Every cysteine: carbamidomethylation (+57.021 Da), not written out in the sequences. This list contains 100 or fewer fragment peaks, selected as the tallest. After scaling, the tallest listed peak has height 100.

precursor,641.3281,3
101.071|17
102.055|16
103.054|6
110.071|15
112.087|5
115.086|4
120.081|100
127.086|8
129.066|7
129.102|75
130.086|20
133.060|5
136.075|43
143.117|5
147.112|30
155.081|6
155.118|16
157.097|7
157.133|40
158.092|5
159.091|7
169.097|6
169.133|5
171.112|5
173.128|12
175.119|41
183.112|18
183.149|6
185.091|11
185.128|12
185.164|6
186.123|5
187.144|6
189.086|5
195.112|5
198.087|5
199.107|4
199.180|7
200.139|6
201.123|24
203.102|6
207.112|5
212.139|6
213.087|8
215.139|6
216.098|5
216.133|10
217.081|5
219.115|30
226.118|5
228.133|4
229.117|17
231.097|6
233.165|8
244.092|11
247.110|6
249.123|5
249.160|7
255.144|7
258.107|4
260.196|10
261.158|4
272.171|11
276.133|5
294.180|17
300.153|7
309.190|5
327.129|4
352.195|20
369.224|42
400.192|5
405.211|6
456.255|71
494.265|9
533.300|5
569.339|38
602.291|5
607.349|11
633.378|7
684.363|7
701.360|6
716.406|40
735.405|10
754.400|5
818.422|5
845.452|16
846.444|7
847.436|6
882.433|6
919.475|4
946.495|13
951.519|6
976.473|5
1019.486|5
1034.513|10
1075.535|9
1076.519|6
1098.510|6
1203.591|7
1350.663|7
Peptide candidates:
1. IDQSKFQETEFLSPPR (99%)
Modifications: none; Matched intensity: 42%; Cleavages seen: 12 of 15; Source protein: Lamina-associated polypeptide 2, isoform alpha (TMPO, P42166); Location: 412-427; Taxon: Homo sapiens; Stretches of unproven order: I1-D2, Q3-K5
Annotated peaks: 175.12 -> y_1 +R | 272.17 -> y_2 +P | 369.22 -> y_3 +P | 456.26 -> y_4 +S | 569.34 -> y_5 +L | 716.41 -> y_6 +F | 845.45 -> y_7 +E | 946.50 -> y_8 +T | 1075.54 -> y_9 +E | 1203.59 -> y_10 +Q | 1350.66 -> y_11 +F | 229.12 -> b_2 +ID | 847.44 -> b_7 | 976.47 -> b_8 +E | 158.09 -> y_1-17 | 255.14 -> y_2-17 | 352.20 -> y_3-17 | 701.36 -> b_6-18 | 201.12 -> a_2 | 101.07 -> Q immonium | 102.06 -> E immonium | 112.09 -> R-17 immonium | 120.08 -> F immonium

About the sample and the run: This sample is of Homo sapiens origin. Recorded for this sample: strain: primary human umbilical vein endothelial cells (HUVEC); material: cells; extract: nuclear protein fraction; treatment: untreated control; method: Q Exactive, data-dependent label-free. enzyme=trypsin. Fragmentation mode: HCD.